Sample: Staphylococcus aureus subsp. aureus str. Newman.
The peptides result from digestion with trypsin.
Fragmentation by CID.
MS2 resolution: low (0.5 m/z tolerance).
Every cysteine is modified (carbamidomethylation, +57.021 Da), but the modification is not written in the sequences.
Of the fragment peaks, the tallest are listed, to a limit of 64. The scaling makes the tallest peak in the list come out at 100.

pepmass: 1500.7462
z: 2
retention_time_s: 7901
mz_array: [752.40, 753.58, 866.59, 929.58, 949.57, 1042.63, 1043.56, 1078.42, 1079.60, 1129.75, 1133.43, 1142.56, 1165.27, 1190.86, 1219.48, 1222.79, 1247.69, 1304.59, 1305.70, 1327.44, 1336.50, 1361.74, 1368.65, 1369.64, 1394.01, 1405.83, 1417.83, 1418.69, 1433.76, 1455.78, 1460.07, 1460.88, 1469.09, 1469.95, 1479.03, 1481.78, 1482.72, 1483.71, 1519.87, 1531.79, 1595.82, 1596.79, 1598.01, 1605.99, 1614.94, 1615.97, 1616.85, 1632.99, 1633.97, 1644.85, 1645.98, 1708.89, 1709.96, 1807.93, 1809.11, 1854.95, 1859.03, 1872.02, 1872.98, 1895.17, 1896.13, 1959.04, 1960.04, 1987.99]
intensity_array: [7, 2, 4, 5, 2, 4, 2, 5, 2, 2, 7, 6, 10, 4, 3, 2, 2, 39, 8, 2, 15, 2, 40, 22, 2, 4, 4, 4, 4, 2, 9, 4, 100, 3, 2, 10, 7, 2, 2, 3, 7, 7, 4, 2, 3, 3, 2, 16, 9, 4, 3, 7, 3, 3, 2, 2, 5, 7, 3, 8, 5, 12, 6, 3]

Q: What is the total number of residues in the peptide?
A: 26 residues in total.

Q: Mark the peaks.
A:
y6	752.40
y7 +N	866.59
y9 +EM(+15.99)	1142.56
y11 +PE	1368.65
y12 +L	1481.78
y13 +N	1595.82
y14 +L	1708.89
y15 +Y	1872.02
y16 +S	1959.04
y19^2+ +KEL	1165.27
y23^2+	1336.50
b9	929.58
b10 +L	1042.63
b11 +S	1129.75
b13 +YL	1405.83
b14 +N	1519.87
b15 +L	1632.99
b17 +PE	1859.03
b18 +E	1987.99
y15-NH3	1854.95
b15-H2O	1614.94
y6 iso1	753.58
b10 iso1	1043.56
y11 iso1	1369.64
y12 iso1	1482.72
y13 iso1	1596.79
b15 iso1	1633.97
y14 iso1	1709.96
y15 iso1	1872.98

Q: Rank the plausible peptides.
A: TLDIGGDKELSYLNLPEEM(+15.99)NPFLGYR
Conf.: 0.90

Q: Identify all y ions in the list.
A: y6, y7, y9, y11, y12, y13, y14, y15, y16, y19 and y23.

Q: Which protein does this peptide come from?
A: Phosphoenolpyruvate-protein phosphotransferase (ptsI, P51183), residues 335 to 360 (other genes whose proteins hold it: 3).

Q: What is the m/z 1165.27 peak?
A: The ion at m/z 1165.27 is y19^2+, corresponding to the last 19 residues (KELSYLNLPEEMNPFLGYR), charge 2+.